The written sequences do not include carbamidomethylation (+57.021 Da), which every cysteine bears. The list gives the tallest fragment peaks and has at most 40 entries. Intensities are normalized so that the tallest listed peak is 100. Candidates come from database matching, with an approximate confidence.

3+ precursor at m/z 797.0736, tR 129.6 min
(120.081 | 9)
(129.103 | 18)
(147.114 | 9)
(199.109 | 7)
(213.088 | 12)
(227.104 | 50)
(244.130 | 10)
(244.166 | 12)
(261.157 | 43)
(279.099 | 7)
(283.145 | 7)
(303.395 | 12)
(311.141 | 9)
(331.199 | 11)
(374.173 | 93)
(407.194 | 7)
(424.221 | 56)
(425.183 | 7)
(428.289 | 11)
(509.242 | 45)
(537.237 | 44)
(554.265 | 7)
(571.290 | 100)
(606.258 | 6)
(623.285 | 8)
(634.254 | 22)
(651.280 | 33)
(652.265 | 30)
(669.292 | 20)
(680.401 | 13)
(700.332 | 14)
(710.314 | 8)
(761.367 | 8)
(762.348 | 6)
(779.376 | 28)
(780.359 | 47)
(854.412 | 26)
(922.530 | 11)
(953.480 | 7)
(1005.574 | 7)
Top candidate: IPGLVEALETPDSNVCSIYSPK (90%)
PTMs: only the fixed ones | Formula: C105H169N25O36S | Error: +4.5 ppm | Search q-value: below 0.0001 | Species: Drosophila melanogaster | Neutral mass: 2388.199 Da
Identified fragments: 147.114 y1 +K | 244.166 y2 +P | 331.199 y3 +S | 854.412 y7 | 953.480 y8 +V | 680.401 b7 | 922.530 b9 +LE | 129.103 y1-H2O | 1005.574 b10-H2O

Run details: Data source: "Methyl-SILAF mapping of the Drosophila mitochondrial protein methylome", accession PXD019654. The sample was sourced from Drosophila melanogaster. enzyme=trypsin. The peptide ions were fragmented by HCD.